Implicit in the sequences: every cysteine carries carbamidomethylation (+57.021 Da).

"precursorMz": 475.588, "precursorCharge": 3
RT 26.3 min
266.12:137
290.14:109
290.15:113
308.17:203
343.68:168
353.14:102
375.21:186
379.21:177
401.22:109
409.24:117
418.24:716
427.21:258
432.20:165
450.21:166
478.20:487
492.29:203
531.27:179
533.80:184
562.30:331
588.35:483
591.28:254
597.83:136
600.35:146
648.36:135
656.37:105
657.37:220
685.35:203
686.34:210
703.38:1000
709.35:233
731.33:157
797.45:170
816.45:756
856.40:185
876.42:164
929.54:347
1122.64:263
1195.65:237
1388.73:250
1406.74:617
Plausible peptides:
1. ETAGHLIDGLKDR (confidence 99%)
Modifications: none; Molecular formula: C60H101N19O21; Monoisotopic mass: 1423.7419 Da; Explained intensity: 56%; Bonds covered: 10 of 12; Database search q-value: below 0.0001; Taxon: Caulobacter vibrioides; Precursor neutral mass: 1423.742 Da
Peak assignments:
290.15	y2
418.24	y3
588.35	y5
703.38	y6
816.45	y7
929.54	y8
533.80	y9(2+)
375.21	y10(3+)
597.83	y11(2+)
648.36	y12(2+)
401.22	y3-NH3
686.34	y6-NH3
343.68	y6-NH3(2+)
478.20	b5-H2O
591.28	b6-H2O
876.42	b9-H2O
308.17	internal-GHL
379.21	internal-AGHL

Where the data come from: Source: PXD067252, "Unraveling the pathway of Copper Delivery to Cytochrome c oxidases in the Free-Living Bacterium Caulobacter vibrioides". Sampled organism(s): Caulobacter vibrioides NA1000. Sample conditions: strain: NA1000; material: whole cells. Digestion: trypsin. Instrument | timsTOF Pro.